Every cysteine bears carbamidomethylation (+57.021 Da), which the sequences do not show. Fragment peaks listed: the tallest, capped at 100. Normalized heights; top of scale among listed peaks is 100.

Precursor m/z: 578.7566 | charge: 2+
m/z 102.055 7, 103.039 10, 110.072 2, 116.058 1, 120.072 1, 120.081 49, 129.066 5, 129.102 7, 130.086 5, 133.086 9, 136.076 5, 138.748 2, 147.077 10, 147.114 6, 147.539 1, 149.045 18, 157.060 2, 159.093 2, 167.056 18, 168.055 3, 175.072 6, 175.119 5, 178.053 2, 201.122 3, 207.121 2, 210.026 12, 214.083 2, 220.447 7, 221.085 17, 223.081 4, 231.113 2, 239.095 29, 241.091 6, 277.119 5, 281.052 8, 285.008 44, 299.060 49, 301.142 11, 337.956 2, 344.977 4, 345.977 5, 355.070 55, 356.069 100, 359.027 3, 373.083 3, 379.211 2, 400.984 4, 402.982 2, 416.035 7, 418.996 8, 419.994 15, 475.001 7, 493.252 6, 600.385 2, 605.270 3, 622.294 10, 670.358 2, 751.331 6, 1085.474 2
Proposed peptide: [Gln->pyro-Glu]-QFFEENGFR
Estimated confidence: probable, 90%
Not ruled out: none
Mods: cyclisation to pyroglutamate on the N-terminus | Chemical formula: C54H69N13O16 | Monoisotopic mass: 1155.4985 Da | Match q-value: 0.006 | Measured neutral mass: 1155.499 Da | Order not fixed by the main ion series: Q1-F3, G7-F8
Assignments: {"175.119": "y1", "379.211": "y3", "493.252": "y4", "622.294": "y5", "751.331": "y6", "605.270": "y5-NH3", "231.113": "a2", "102.055": "E immonium", "120.081": "F immonium"}

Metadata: Protease: trypsin. The experiment used Orbitrap Fusion as its mass spectrometer. Peaks come from MaxQuant's processed lists, in which most multiply charged fragments are given as 1+.